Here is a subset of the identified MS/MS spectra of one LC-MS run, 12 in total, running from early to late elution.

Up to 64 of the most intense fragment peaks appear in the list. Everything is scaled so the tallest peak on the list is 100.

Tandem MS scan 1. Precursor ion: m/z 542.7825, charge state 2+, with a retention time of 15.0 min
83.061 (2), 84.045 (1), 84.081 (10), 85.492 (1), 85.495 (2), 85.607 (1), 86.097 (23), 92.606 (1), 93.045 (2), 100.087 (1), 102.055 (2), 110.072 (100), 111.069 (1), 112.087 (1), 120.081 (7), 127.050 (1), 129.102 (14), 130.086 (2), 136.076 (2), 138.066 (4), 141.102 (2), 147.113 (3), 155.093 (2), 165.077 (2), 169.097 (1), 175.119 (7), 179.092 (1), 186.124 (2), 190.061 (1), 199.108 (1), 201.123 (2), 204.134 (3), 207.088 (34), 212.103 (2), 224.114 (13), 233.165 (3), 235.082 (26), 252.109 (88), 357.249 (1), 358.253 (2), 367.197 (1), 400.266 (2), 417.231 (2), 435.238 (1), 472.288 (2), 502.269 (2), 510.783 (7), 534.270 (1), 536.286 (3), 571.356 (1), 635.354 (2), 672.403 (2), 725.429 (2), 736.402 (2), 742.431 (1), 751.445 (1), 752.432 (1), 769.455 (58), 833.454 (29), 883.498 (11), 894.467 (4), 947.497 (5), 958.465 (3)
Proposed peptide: HNPTVTLM(ox)R [99%]
Formula: C45H77N15O14S
Calculated mass: 1083.5495 Da
Error: +0.9 ppm
Explained intensity: 75%
Bonds covered: 7 of 8
Species: Tepidimicrobium xylanilyticum
Ions assigned: 86.097 is immonium L/I, 110.072 is immonium H, 112.087 is immonium R-17, 175.119 is y1, 199.108 is int PT, 201.123 is int TV, 212.103 is int NP, 224.114 is a2, 235.082 is b2-17, 252.109 is b2, 417.231 is y7^2+, 435.238 is y3, 472.288 is y4-64, 510.783 is precursor-64^2+, 534.270 is precursor-17^2+, 536.286 is y4, 571.356 is y5-64, 635.354 is y5, 672.403 is y6-64, 736.402 is y6, 769.455 is y7-64, 833.454 is y7, 883.498 is y8-64, 947.497 is y8

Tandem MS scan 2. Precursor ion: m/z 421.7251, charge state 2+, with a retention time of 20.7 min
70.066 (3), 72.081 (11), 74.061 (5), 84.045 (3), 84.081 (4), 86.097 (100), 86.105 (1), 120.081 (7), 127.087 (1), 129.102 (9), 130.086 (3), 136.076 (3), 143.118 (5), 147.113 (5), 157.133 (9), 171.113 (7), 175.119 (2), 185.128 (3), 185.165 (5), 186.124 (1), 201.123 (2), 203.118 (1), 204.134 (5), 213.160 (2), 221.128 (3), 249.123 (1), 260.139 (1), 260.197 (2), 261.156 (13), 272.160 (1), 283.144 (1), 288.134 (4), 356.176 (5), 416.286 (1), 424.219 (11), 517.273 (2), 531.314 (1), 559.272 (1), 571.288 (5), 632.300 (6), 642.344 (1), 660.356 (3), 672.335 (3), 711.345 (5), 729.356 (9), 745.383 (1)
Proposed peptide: LGTFYGGK [99%]
Formula: C40H59N9O11
Calculated mass: 841.4334 Da
Error: +2.7 ppm
Explained intensity: 75%
Bonds covered: 7 of 7
Species: Tepidanaerobacter acetatoxydans
Ions assigned: 74.061 is immonium T, 84.081 is immonium K-17, 86.097 is immonium L/I, 120.081 is immonium F, 129.102 is y1-18, 130.086 is y1-17, 136.076 is immonium Y, 143.118 is a2, 147.113 is y1, 171.113 is b2, 186.124 is y2-18, 204.134 is y2, 221.128 is int TF-28, 249.123 is int TF, 261.156 is y3, 272.160 is b3, 356.176 is y7-18^2+, 424.219 is y4, 571.288 is y5, 672.335 is y6, 711.345 is y7-18, 729.356 is y7

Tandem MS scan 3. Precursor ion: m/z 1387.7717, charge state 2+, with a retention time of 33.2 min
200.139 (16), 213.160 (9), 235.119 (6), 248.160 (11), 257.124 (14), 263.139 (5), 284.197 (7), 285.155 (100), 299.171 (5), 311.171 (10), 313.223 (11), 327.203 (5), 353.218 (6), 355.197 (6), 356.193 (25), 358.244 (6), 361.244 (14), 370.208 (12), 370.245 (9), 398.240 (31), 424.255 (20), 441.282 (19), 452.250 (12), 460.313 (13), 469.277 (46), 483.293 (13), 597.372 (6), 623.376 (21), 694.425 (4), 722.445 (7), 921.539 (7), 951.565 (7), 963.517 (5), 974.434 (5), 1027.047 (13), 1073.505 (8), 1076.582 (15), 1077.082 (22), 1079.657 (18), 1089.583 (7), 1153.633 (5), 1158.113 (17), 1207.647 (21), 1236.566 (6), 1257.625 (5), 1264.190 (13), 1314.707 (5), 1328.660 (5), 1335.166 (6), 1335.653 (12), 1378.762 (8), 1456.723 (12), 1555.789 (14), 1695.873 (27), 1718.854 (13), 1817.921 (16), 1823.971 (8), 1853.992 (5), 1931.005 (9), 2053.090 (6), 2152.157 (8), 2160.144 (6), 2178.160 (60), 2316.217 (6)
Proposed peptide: GQVLAKPGSIKPHTYFEAQVYVLTK [99%]
Formula: C130H204N32O35
Calculated mass: 2773.5167 Da
Error: +4.4 ppm
Explained intensity: 76%
Bonds covered: 14 of 24
Species: Acetivibrio thermocellus
Ions assigned: 200.139 is int AK, 213.160 is int VL, 235.119 is int PH, 248.160 is y2, 263.139 is int VY, 284.197 is int VLA, 285.155 is b3, 299.171 is int AQV, 313.223 is int LAK, 355.197 is int PGSI, 361.244 is y3, 370.208 is int KPGS, 370.245 is a4, 398.240 is b4, 441.282 is a5, 452.250 is b5-17, 460.313 is y4, 469.277 is b5, 483.293 is int PGSIK, 597.372 is b6, 623.376 is y5, 694.425 is b7, 722.445 is y6, 921.539 is y8, 951.565 is b10, 1027.047 is b19^2+, 1076.582 is b20^2+, 1077.082 is b20^2+ isotope, 1079.657 is b11, 1089.583 is y19^2+, 1153.633 is y20^2+, 1158.113 is b21^2+, 1207.647 is b22^2+, 1264.190 is b23^2+, 1314.707 is b24^2+, 1378.762 is precursor-18^2+, 1695.873 is y14, 1823.971 is y15, 1853.992 is b17, 2053.090 is b19, 2152.157 is b20, 2160.144 is y19-18, 2178.160 is y19

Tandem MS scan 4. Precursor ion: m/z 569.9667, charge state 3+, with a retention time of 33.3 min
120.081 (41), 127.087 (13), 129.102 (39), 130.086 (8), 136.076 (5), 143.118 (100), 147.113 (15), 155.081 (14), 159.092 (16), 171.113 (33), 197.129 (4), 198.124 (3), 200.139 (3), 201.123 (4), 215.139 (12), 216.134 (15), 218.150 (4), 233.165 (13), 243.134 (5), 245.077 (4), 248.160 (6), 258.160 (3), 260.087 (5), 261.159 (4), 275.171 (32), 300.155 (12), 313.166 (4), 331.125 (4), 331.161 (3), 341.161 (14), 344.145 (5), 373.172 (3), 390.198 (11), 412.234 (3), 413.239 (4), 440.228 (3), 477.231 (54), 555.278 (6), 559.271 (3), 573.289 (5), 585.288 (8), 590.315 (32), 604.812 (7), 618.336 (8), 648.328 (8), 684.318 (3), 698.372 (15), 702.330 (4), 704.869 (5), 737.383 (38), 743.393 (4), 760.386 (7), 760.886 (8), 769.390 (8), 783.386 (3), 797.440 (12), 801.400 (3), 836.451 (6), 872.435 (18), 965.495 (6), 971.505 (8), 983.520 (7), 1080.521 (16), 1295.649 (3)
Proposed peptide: GIELSKDEVFISDGAK [99%]
Formula: C75H122N18O27
Calculated mass: 1706.8727 Da
Error: +3.3 ppm
Explained intensity: 80%
Bonds covered: 14 of 15
Species: Thermoclostridium stercorarium
Ions assigned: 120.081 is immonium F, 129.102 is y1-18, 130.086 is y1-17, 143.118 is a2, 147.113 is y1, 171.113 is b2, 198.124 is int SK-18, 200.139 is y2-18, 201.123 is y2-17, 215.139 is int IE-28, 216.134 is int SK, 218.150 is y2, 233.165 is int FI-28, 243.134 is int IE, 245.077 is int DE, 260.087 is int SDG, 261.159 is int FI, 275.171 is y3, 300.155 is b3, 331.125 is int SDGA, 331.161 is int SKD, 344.145 is int DEV, 373.172 is y4-17, 390.198 is y4, 413.239 is b4, 477.231 is y5, 573.289 is y6-17, 590.315 is y6, 604.812 is y11^2+, 648.328 is y12^2+, 704.869 is y13^2+, 737.383 is y7, 743.393 is b7, 760.386 is y14-18^2+, 760.886 is y14-18^2+ isotope, 769.390 is y14^2+, 836.451 is y8, 872.435 is b8, 965.495 is y9, 971.505 is b9, 1080.521 is y10, 1295.649 is y12

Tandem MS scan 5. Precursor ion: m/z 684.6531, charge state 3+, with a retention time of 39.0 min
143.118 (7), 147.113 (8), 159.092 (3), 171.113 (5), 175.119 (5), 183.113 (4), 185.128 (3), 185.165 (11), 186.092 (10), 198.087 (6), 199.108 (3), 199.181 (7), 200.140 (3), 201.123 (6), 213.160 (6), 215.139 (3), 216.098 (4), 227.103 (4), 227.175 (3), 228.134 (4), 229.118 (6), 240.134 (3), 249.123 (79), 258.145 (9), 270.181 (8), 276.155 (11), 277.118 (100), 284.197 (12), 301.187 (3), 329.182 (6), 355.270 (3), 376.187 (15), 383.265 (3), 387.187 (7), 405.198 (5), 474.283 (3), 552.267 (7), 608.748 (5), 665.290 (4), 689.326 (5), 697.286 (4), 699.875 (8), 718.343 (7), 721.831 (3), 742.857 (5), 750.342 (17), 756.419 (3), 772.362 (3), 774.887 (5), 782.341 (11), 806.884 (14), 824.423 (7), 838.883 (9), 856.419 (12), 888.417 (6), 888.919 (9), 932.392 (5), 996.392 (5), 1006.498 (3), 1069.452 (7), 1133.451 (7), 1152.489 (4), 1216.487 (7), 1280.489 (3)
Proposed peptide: FEVLGLLM(ox)HC(cam)M(ox)HFEEK [99%]
Formula: C91H138N22O26S3
Calculated mass: 2050.9315 Da
Error: +2.9 ppm
Explained intensity: 79%
Bonds covered: 12 of 15
Species: Acetivibrio thermocellus
Ions assigned: 143.118 is int LG-28, 147.113 is y1, 171.113 is int LG, 185.165 is int VL-28, 199.181 is int LL-28, 201.123 is int EV-28, 213.160 is int VL, 227.175 is int LL, 229.118 is int EV, 249.123 is a2, 258.145 is y2-18, 270.181 is int VLG, 276.155 is y2, 277.118 is b2, 284.197 is int LGL, 376.187 is b3, 383.265 is int VLGL, 387.187 is y3-18, 405.198 is y3, 552.267 is y4, 665.290 is y10-64^2+, 689.326 is y5, 697.286 is y10^2+, 750.342 is y12-64^2+, 772.362 is y6-64, 782.341 is y12^2+, 806.884 is y13-64^2+, 838.883 is y13^2+, 856.419 is y14-64^2+, 888.417 is y14^2+, 888.919 is y14^2+ isotope, 932.392 is y7-64, 996.392 is y7, 1069.452 is y8-64, 1133.451 is y8, 1216.487 is y9-64, 1280.489 is y9

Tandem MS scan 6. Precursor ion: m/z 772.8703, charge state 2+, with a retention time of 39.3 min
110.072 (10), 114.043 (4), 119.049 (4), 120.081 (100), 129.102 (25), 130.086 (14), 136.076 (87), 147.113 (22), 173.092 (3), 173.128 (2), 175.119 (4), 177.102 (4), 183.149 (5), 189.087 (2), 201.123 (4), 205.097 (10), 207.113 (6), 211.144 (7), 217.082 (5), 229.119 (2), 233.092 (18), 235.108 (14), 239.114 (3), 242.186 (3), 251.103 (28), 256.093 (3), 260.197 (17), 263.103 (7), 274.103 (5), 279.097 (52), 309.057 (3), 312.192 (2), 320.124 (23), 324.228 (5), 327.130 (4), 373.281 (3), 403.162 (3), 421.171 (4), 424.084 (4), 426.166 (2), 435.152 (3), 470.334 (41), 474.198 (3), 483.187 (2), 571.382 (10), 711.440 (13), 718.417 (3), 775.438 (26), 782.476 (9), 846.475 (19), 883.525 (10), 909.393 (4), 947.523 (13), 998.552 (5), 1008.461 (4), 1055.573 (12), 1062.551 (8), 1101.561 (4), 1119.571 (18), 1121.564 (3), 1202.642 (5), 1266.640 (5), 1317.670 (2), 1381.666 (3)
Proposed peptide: YDFGDTAGM(ox)TPLLK [99%]
Formula: C69H105N15O23S
Calculated mass: 1543.7228 Da
Error: +2.1 ppm
Explained intensity: 89%
Bonds covered: 13 of 13
Species: Methanothermobacter thermautotrophicus
Ions assigned: 120.081 is immonium F, 129.102 is y1-18, 130.086 is y1-17, 136.076 is immonium Y, 147.113 is y1, 173.092 is int TA, 177.102 is int FG-28, 183.149 is int PL-28, 189.087 is int DT-28, 205.097 is int FG, 211.144 is int PL, 217.082 is int DT, 235.108 is int DF-28, 242.186 is y2-18, 251.103 is a2, 256.093 is int GDT-18, 260.197 is y2, 263.103 is int DF, 274.103 is int GDT, 279.097 is b2, 312.192 is int TPL, 320.124 is int DFG, 324.228 is int PLL, 373.281 is y3, 403.162 is int GM(ox)TP, 421.171 is int FGDT, 426.166 is b3, 435.152 is int DFGD, 470.334 is y4, 483.187 is b4, 571.382 is y5, 711.440 is y7-64, 718.417 is y6, 775.438 is y7, 782.476 is y8-64, 846.475 is y8, 883.525 is y9-64, 947.523 is y9, 998.552 is y10-64, 1055.573 is y11-64, 1062.551 is y10, 1101.561 is y11-18, 1119.571 is y11, 1202.642 is y12-64, 1266.640 is y12, 1317.670 is y13-64, 1381.666 is y13

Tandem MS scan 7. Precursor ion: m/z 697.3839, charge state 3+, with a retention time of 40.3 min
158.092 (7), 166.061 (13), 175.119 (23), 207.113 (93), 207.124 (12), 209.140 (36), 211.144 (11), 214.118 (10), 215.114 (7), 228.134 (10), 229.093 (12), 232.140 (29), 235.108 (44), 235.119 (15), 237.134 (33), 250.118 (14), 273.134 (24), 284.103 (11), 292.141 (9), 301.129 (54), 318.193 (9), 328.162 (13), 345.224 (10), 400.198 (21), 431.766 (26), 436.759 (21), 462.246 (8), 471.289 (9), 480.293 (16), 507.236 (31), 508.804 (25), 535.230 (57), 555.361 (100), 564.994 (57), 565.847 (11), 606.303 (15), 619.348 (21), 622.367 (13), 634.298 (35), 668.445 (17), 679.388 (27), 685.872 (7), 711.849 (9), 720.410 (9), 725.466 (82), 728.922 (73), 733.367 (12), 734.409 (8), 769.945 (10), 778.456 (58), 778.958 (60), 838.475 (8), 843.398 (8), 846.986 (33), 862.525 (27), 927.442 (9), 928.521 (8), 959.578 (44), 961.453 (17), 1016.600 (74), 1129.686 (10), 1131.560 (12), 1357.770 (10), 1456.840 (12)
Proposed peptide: SFYHVVNNLGPHGLPLIGR [99%]
Formula: C97H148N28O24
Calculated mass: 2089.1221 Da
Error: +3.7 ppm
Explained intensity: 92%
Bonds covered: 16 of 18
Ions assigned: 158.092 is y1-17, 175.119 is y1, 207.113 is a2, 207.124 is int PH-28, 209.140 is int HV-28, 211.144 is int LP, 214.118 is int VN, 215.114 is y2-17, 228.134 is int NL, 229.093 is int NN, 232.140 is y2, 235.108 is b2, 235.119 is int PH, 237.134 is int HV, 273.134 is int YH-28, 292.141 is int GPH, 301.129 is int YH, 328.162 is int VNN, 345.224 is y3, 400.198 is int YHV, 431.766 is y8^2+, 480.293 is y9^2+, 507.236 is a4, 508.804 is y10^2+, 535.230 is b4, 555.361 is y5, 564.994 is y16^3+, 606.303 is a5, 619.348 is y17^3+, 622.367 is y12^2+, 634.298 is b5, 668.445 is y6, 679.388 is y13^2+, 711.849 is b13^2+, 720.410 is y14-17^2+, 725.466 is y7, 728.922 is y14^2+, 733.367 is b6, 769.945 is y15-17^2+, 778.456 is y15^2+, 778.958 is y15^2+ isotope, 838.475 is y16-17^2+, 846.986 is y16^2+, 862.525 is y8, 928.521 is y17^2+, 959.578 is y9, 961.453 is b8, 1016.600 is y10, 1129.686 is y11, 1131.560 is b10, 1357.770 is y13, 1456.840 is y14

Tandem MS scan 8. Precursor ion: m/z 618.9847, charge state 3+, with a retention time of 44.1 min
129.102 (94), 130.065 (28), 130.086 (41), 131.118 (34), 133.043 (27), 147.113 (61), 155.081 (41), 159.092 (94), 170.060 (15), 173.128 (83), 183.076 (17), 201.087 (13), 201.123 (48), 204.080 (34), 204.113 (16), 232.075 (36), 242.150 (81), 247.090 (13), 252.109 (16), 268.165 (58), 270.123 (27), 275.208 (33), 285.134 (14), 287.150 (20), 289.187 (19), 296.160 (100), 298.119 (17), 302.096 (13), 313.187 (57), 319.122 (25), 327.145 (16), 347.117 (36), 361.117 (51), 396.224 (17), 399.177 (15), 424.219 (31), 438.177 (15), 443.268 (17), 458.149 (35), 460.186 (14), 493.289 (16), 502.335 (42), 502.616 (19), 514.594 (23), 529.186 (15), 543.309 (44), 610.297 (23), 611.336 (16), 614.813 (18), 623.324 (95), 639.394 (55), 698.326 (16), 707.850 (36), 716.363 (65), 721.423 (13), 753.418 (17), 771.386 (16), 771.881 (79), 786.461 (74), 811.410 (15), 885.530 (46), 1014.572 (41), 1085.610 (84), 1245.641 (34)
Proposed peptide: (pyro)-QALQWC(cam)AEVFHNLKK [99%]
Formula: C85H127N23O22S
Calculated mass: 1853.9247 Da
Error: +4.1 ppm
Explained intensity: 77%
Bonds covered: 12 of 14
Species: Thermoclostridium stercorarium
Ions assigned: 129.102 is y1-18, 130.086 is y1-17, 133.043 is immonium C(cam), 147.113 is y1, 155.081 is a2, 159.092 is immonium W, 183.076 is b2, 201.087 is int AE, 204.080 is int C(cam)A-28, 232.075 is int C(cam)A, 242.150 is int LQ, 252.109 is int HN, 268.165 is a3, 275.208 is y2, 285.134 is int FH, 296.160 is b3, 313.187 is int ALQ, 319.122 is int WC(cam)-28, 347.117 is int WC(cam), 361.117 is int C(cam)AE, 396.224 is a4, 399.177 is int FHN, 424.219 is b4, 443.268 is y7^2+, 460.186 is int C(cam)AEV, 493.289 is int HNLK, 502.335 is y4, 543.309 is y9^2+, 610.297 is b5, 614.813 is y10-17^2+, 623.324 is y10^2+, 639.394 is y5, 707.850 is y11-17^2+, 716.363 is y11^2+, 771.386 is y12-18^2+, 771.881 is y12-17^2+, 786.461 is y6, 885.530 is y7, 1014.572 is y8, 1085.610 is y9, 1245.641 is y10

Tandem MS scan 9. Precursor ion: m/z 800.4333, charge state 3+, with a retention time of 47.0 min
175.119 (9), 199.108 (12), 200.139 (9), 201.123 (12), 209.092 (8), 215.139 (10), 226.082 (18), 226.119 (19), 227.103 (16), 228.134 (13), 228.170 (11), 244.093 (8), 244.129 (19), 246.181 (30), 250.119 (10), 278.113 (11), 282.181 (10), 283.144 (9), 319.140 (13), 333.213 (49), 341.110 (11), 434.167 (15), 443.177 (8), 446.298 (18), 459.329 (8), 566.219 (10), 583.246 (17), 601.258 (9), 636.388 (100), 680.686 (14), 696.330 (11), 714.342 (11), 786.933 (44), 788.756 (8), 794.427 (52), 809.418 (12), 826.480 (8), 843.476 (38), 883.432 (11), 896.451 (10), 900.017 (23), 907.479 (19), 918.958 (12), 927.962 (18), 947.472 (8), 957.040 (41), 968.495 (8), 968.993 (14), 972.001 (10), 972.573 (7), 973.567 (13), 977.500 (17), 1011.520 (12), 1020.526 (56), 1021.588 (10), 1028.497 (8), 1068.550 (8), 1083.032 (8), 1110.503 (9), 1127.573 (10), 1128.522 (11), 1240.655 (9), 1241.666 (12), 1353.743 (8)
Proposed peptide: ENDKNLLGEDVREGLTAVISVK [90%]
Formula: C102H175N29O37
Calculated mass: 2398.2704 Da
Error: +3.2 ppm
Explained intensity: 63%
Bonds covered: 10 of 21
Species: Acetivibrio thermocellus
Ions assigned: 200.139 is int NL-28, 201.123 is int IS, 215.139 is y4-17^2+, 226.082 is b2-18, 228.134 is int NL, 228.170 is y2-18, 244.093 is b2, 244.129 is int DK, 246.181 is y2, 333.213 is y3, 341.110 is b3-18, 446.298 is y4, 583.246 is b5-18, 601.258 is b5, 636.388 is y12^2+, 696.330 is b6-18, 714.342 is b6, 786.933 is y15^2+, 794.427 is precursor-18^3+, 809.418 is b7-18, 843.476 is y16^2+, 883.432 is b16-18^2+, 900.017 is y17^2+, 918.958 is b17-18^2+, 927.962 is b17^2+, 957.040 is y18^2+, 968.495 is b18-18^2+, 968.993 is b18-17^2+, 977.500 is b18^2+, 1068.550 is b20-18^2+, 1110.503 is b10-18, 1128.522 is b10

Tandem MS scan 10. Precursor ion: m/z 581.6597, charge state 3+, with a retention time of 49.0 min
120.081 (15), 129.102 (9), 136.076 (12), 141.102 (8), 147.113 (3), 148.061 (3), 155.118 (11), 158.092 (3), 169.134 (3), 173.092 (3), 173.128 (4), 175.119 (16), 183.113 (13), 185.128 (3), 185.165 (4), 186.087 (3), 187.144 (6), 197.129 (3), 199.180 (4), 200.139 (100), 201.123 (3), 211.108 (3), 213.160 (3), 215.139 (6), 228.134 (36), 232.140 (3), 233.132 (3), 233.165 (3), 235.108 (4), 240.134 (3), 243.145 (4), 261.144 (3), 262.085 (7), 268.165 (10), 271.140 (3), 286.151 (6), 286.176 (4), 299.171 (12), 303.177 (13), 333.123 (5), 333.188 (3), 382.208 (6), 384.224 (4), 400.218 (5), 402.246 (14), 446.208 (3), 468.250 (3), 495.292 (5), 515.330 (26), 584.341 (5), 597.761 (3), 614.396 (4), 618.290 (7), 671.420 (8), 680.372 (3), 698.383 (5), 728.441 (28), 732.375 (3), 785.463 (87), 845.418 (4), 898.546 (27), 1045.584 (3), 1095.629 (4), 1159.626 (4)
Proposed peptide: NIATLANM(ox)LGGGVLVQR [99%]
Formula: C74H131N23O23S
Calculated mass: 1741.9509 Da
Error: +3.7 ppm
Explained intensity: 79%
Bonds covered: 14 of 16
Species: Tepidanaerobacter acetatoxydans
Ions assigned: 158.092 is y1-17, 173.092 is int AT, 175.119 is y1, 185.128 is int IA, 185.165 is int VL-28, 186.087 is int AN, 187.144 is int TL-28, 197.129 is int TL-18, 200.139 is a2, 211.108 is b2-17, 213.160 is int VL, 215.139 is int TL, 228.134 is b2, 262.085 is int NM(ox), 268.165 is int IAT-18, 271.140 is int GGGV, 286.151 is y2-17, 286.176 is int IAT, 299.171 is b3, 303.177 is y2, 333.123 is int ANM(ox), 382.208 is b4-18, 400.218 is b4, 402.246 is y3, 446.208 is int LANM(ox), 495.292 is b5-18, 515.330 is y4, 584.341 is b6, 614.396 is y5, 671.420 is y6, 680.372 is b7-18, 698.383 is b7, 728.441 is y7, 785.463 is y8, 845.418 is b8, 898.546 is y9, 1045.584 is y10, 1095.629 is y11-64, 1159.626 is y11

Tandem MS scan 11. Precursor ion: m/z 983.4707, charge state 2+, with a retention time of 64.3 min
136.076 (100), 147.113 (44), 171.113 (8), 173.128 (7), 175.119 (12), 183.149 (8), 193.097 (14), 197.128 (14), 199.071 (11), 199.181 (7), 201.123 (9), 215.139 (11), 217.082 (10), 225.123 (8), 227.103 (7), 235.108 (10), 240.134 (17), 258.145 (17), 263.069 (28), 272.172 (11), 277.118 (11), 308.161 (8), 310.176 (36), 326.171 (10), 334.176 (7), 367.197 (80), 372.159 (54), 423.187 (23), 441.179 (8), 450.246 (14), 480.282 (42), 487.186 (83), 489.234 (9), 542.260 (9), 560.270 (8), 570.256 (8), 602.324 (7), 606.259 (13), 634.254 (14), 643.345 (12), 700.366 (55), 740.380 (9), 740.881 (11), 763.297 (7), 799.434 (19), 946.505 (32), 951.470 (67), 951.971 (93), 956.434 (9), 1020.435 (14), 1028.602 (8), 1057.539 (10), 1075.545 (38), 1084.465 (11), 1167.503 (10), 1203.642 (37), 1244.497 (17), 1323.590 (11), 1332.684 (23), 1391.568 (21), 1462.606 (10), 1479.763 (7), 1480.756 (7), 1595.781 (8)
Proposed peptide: (pyro)-QIM(ox)DFEKEFVGYLGYK [99%]
Formula: C93H132N18O27S
Calculated mass: 1964.9230 Da
Error: +2.0 ppm
Explained intensity: 81%
Bonds covered: 14 of 15
Species: Coprothermobacter proteolyticus
Ions assigned: 136.076 is immonium Y, 147.113 is y1, 171.113 is int LG, 197.128 is a2, 225.123 is b2, 240.134 is int EK-18, 258.145 is int EK, 263.069 is int M(ox)D, 277.118 is int FE, 308.161 is b3-64, 310.176 is y2, 334.176 is int GYL, 367.197 is y3, 372.159 is b3, 423.187 is b4-64, 480.282 is y4, 487.186 is b4, 570.256 is b5-64, 602.324 is y10^2+, 606.259 is a5, 634.254 is b5, 643.345 is y5, 700.366 is y6, 740.380 is y12^2+, 740.881 is y12^2+ isotope, 763.297 is b6, 799.434 is y7, 946.505 is y8, 951.470 is precursor-64^2+, 951.971 is precursor-64^2+ isotope, 956.434 is b8-64, 1020.435 is b8, 1057.539 is y9-18, 1075.545 is y9, 1167.503 is b9, 1203.642 is y10, 1323.590 is b11, 1332.684 is y11, 1479.763 is y12, 1480.756 is y12 isotope

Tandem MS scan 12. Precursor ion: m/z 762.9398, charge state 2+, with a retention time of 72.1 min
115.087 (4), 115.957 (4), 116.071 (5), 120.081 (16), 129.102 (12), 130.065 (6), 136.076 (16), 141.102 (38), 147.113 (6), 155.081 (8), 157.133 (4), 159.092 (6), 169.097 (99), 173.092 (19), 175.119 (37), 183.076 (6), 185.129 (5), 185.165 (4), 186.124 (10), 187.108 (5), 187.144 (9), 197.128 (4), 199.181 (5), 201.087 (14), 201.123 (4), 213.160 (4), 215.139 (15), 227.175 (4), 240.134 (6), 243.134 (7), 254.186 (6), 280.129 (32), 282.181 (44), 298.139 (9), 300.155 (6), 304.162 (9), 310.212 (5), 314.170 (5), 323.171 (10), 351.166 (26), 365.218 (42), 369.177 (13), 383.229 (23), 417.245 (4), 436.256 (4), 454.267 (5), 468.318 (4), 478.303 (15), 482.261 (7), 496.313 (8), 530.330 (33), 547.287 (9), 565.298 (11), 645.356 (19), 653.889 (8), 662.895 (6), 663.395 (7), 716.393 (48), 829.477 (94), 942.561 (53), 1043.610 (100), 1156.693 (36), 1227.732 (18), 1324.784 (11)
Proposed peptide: EAPALTIIADLIER [99%]
Formula: C68H117N17O22
Calculated mass: 1523.8559 Da
Error: +6.0 ppm
Explained intensity: 81%
Bonds covered: 12 of 13
Species: Acetivibrio thermocellus
Ions assigned: 141.102 is int AP-28, 157.133 is int AL-28, 169.097 is int AP, 173.092 is a2, 175.119 is y1, 183.076 is b2-18, 185.129 is int AL, 187.144 is int LT-28, 197.128 is int LT-18, 199.181 is int II-28, 201.087 is b2, 215.139 is int LT, 227.175 is int II, 240.134 is int APA, 243.134 is int IE, 280.129 is b3-18, 282.181 is int PAL, 298.139 is b3, 300.155 is int IAD, 304.162 is y2, 351.166 is b4-18, 369.177 is b4, 383.229 is int PALT, 417.245 is y3, 454.267 is a5, 482.261 is b5, 496.313 is int PALTI, 530.330 is y4, 565.298 is b6-18, 645.356 is y5, 653.889 is y12-18^2+, 662.895 is y12^2+, 663.395 is y12^2+ isotope, 716.393 is y6, 829.477 is y7, 942.561 is y8, 1043.610 is y9, 1156.693 is y10, 1227.732 is y11, 1324.784 is y12

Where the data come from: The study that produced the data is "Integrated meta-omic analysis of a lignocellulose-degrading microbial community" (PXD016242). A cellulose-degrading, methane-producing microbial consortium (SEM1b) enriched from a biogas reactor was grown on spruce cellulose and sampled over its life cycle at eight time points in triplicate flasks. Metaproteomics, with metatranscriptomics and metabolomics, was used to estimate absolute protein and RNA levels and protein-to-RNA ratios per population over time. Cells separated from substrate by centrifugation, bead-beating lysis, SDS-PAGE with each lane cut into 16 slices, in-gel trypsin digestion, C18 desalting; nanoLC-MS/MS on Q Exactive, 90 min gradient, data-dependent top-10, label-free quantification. Sample conditions: organism: SEM1b microbial consortium (Ruminiclostridium thermocellum, Coprothermobacter proteolyticus, Methanothermobacter thermautotrophicus and others); material: cells from culture; medium: spruce cellulose medium; time: 23 h. Cleavage enzyme: trypsin. Fragmentation: HCD; instrument: Q Exactive.